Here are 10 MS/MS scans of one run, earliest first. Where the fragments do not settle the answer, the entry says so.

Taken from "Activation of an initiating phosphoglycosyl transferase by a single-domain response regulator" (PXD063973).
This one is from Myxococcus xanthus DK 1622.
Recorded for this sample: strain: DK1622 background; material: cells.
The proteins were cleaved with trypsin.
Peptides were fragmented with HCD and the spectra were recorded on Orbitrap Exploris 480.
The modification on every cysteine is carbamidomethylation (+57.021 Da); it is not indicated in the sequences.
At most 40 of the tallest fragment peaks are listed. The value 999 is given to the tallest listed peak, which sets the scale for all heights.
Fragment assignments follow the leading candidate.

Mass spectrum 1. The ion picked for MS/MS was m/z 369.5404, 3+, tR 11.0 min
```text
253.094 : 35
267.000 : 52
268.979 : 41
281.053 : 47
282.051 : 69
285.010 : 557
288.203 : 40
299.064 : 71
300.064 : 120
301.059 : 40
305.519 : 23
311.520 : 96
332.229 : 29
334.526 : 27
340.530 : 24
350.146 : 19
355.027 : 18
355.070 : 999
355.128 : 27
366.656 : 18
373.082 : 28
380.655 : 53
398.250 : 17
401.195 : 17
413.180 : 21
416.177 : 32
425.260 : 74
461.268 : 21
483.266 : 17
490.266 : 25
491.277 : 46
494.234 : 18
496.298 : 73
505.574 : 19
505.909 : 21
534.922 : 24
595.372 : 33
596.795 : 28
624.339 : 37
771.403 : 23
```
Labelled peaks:
  288.203 y2 +IR
  425.260 y3 +H
  496.298 y4 +A
  595.372 y5 +V
  398.250 y7^2 +TV
  311.520 y8^3 +H
  340.530 y9^3 +S
  413.180 b4
  494.234 b5-18
Shortlist: {"SSHTVVAHIR": "very likely, 90%"}
Matched intensity: 13%
Precursor neutral mass: 1105.599 Da

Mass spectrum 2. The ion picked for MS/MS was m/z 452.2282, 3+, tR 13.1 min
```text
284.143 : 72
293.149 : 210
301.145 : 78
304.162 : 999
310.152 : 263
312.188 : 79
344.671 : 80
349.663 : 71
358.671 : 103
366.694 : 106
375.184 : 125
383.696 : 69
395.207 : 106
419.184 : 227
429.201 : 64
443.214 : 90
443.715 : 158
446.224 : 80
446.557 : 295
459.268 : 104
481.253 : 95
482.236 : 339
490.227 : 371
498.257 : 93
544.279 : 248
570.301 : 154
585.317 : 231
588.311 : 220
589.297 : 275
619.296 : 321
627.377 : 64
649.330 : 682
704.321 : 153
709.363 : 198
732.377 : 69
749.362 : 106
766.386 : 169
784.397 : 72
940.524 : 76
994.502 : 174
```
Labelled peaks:
  304.162 y2 +ER
  490.227 y4 +AD
  589.297 y5 +V
  704.321 y6 +D
  544.279 y9^2 +NRI
  649.330 y11^2 +Q(-nh3)V
  766.386 b7
  383.696 b7^2
  749.362 b7-17
  375.184 b7-17^2
  446.224 precursor-18^3
  446.557 precursor-17^3
  481.253 internal Q(-nh3)VNR
Shortlist: {"GQ(-nh3)VNRIDVADER": "likely, 70%"}
Precursor neutral mass: 1353.663 Da

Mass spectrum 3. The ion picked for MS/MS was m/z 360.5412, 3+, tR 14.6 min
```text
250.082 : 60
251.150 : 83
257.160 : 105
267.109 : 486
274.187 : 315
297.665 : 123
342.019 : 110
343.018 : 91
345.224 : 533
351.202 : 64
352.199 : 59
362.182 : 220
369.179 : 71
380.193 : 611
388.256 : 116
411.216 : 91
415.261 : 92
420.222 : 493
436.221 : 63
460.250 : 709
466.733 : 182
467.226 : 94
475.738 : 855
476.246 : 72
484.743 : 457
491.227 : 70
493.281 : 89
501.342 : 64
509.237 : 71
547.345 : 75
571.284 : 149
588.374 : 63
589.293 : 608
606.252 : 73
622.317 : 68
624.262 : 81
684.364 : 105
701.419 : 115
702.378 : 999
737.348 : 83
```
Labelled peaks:
  547.345 y5
  701.419 y7 +GP
  415.261 y8^2 +K
  436.221 b4
  351.202 a3
Shortlist: {"SYKGPSVTIK": "likely, 75%"}
Precursor neutral mass: 1078.602 Da

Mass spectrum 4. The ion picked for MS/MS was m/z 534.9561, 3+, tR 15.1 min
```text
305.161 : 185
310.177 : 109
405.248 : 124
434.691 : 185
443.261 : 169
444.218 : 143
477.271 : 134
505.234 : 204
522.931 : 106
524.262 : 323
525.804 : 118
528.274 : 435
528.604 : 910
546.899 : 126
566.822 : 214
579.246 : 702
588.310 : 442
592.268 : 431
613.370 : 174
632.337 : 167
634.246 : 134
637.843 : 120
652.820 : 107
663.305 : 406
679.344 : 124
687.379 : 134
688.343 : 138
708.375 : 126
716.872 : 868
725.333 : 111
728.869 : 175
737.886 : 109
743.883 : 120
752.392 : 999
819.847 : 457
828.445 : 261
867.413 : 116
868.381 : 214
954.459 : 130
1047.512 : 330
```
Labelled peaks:
  1047.512 y10
  524.262 y10^2
  588.310 y11^2 +K
  637.843 y12^2 +V
  687.379 y13^2 +V
  310.177 b3-18
Shortlist: {"EVVVKPGTNM(ox)IEAAK at M+1": "likely, 75%"}
Precursor neutral mass: 1601.846 Da (M+1 peak)

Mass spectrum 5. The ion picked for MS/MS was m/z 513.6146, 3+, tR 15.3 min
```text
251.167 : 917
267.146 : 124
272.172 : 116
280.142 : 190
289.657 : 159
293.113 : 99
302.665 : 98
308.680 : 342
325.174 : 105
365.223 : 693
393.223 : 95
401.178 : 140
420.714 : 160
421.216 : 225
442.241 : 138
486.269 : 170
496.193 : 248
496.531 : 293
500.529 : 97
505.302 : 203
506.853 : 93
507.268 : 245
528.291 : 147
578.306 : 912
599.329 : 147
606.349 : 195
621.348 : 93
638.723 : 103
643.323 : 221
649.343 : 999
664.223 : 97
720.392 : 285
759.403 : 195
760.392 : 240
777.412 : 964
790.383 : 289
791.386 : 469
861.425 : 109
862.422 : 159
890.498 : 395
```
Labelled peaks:
  505.302 y5
  606.349 y6 +T
  720.392 y7 +N
  777.412 y8 +G
  890.498 y9 +L
  280.142 b3 +AHA
  393.223 b4 +I
  507.268 b5 +N
  578.306 b6 +A
  289.657 b6^2
  649.343 b7 +A
  325.174 b7^2
  759.403 y8-18
  760.392 y8-17
  621.348 y13-18^2
Shortlist: {"AHAINAALGNTGTTVK": "near certain, 99%"}
Matched intensity: 48%
Precursor neutral mass: 1537.822 Da

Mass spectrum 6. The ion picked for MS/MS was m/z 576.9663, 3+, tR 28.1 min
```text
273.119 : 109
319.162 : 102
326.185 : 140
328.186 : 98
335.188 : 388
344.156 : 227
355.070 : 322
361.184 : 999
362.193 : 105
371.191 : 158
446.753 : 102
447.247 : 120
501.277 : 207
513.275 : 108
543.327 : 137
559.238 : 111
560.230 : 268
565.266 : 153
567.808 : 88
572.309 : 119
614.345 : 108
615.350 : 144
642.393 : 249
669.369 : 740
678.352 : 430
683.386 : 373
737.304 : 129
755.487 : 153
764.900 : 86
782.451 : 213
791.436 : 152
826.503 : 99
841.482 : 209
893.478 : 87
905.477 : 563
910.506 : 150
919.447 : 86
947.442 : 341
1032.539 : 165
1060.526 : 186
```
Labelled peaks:
  501.277 y5
  572.309 y6 +A
  669.369 y7 +P
  335.188 y7^2
  782.451 y8 +I
  764.900 y16^2
  737.304 b8
  947.442 b10 +PL
  1060.526 b11 +I
  326.185 y3-17
  919.447 a10
Shortlist: {"EAAGDSAIPLIPATGAPR and a sodium ion in place of a proton (+21.982 Da), position not fixed by the fragments": "toss-up, 40%"}
Precursor neutral mass: 1727.877 Da

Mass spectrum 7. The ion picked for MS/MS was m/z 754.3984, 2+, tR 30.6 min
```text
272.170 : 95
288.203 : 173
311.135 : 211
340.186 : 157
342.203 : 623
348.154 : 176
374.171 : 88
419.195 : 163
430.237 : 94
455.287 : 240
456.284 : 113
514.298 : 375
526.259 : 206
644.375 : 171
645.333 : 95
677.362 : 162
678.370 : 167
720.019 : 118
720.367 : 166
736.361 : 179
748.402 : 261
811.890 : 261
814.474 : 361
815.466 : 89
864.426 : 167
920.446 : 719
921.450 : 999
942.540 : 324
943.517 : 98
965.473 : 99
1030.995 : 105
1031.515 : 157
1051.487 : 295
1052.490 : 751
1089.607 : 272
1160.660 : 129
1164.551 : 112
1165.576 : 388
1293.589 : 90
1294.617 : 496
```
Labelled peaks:
  272.170 y2 +PR
  430.237 y4 +SA
  644.375 y6 +TL
  814.474 y8 +GL
  942.540 y9 +Q
  1089.607 y10 +F
  1160.660 y11 +A
  348.154 b3 +FAE
  419.195 b4 +A
  864.426 b8
  965.473 b9 +T
  1165.576 b11 +LS
Shortlist: {"FAEAFQGLTLSAPR": "near certain, 99%"}
Matched intensity: 25%
Precursor neutral mass: 1506.782 Da

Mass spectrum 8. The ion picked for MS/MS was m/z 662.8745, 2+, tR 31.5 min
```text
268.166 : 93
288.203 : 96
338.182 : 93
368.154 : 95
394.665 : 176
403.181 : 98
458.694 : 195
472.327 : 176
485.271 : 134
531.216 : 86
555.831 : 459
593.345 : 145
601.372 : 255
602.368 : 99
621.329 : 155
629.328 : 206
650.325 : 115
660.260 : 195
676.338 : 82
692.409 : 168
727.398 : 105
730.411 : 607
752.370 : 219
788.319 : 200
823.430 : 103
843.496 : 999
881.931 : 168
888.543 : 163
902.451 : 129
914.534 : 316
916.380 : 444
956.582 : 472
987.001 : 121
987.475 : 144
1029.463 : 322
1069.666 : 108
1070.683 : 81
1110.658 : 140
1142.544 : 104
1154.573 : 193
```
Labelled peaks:
  730.411 y6
  843.496 y7 +L
  914.534 y8 +A
  1110.658 y10 +PV
  555.831 y10^2
  268.166 internal PVA
Shortlist: {"DVPVALQQVLDK": "likely, 75%"}
Precursor neutral mass: 1323.734 Da

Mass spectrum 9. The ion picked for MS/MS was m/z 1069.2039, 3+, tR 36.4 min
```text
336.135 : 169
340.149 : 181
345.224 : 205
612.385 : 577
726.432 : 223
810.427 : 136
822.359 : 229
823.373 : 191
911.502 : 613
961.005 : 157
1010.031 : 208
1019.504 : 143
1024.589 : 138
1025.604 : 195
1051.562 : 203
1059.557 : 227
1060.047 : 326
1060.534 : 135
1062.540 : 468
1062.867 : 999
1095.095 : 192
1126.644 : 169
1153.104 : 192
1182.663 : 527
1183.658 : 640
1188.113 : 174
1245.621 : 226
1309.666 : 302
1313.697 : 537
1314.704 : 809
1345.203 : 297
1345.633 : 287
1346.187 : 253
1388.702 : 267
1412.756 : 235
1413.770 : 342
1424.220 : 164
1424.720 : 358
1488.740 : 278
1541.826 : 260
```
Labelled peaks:
  1010.031 y19^2
  1059.557 y20^2 +V
  1095.095 y21^2 +A
  1188.113 y23^2 +AD
  1245.621 y24^2 +D
  1309.666 y25^2 +Q
  1345.203 y26^2 +A
  1388.702 y27^2 +S
  1424.220 y28^2 +A
  1488.740 y29^2 +E
  340.149 b3-17
  1062.540 precursor-18^3
  1062.867 precursor-17^3
  1424.720 y28^2 isotope
Shortlist: {"QVEASAQDADAVVVSDYGAGVLGDEVRDVLR at M+2": "very likely, 90%"}
Matched intensity: 35%
Precursor neutral mass: 3204.590 Da (M+2 peak)

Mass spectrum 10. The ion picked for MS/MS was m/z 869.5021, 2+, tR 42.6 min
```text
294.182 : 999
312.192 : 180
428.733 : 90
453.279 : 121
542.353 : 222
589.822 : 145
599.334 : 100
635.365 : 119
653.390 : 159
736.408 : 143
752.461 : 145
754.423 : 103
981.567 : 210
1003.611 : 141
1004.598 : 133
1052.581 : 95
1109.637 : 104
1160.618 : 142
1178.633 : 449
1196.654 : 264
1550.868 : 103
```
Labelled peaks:
  542.353 y5
  653.390 b6
  752.461 b7 +V
  981.567 b10 +TGA
  1052.581 b11 +A
  1109.637 b12 +G
  1196.654 b13 +S
  635.365 b6-18
  1178.633 b13-18
  294.182 internal PLT-18
  312.192 internal PLT
Shortlist: {"VPLELTVTGAAGSPLTVL": "very likely, 90%"}
Matched intensity: 71%
Precursor neutral mass: 1736.990 Da